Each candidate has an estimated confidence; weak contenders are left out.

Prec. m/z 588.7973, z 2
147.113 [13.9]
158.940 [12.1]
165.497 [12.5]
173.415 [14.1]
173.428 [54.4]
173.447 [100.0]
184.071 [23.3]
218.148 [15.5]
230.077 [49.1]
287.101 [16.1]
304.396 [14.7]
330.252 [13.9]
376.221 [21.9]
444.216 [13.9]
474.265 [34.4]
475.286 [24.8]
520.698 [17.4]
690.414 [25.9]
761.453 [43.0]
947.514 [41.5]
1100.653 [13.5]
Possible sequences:
#1 NDGEASKVASAK	almost certain
Modifications: none | Calculated monoisotopic mass: 1175.5782 Da | Mass error: +1.5 ppm | Matched intensity: 50% | Bonds covered: 8 of 11 | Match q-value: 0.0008 | Protein's organism: Clostridioides difficile
Peak identities: 147.113 [y1], 218.148 [y2], 376.221 [y4], 475.286 [y5], 690.414 [y7], 761.453 [y8], 947.514 [y10], 474.265 [y10^2], 230.077 [b2], 287.101 [b3]

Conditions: The specimen is from Clostridioides difficile 630. RNA-binding proteins of Clostridium difficile strain 630 were captured from cell lysate with biotinylated bait RNAs on streptavidin beads and identified by mass spectrometry. Experimental condition: strain: 630; material: cell lysate; extract: RNA-bait pull-down eluate (streptavidin beads). Proteins were digested with trypsin. The fragmentation method was HCD, and the measurements were made on Orbitrap Fusion.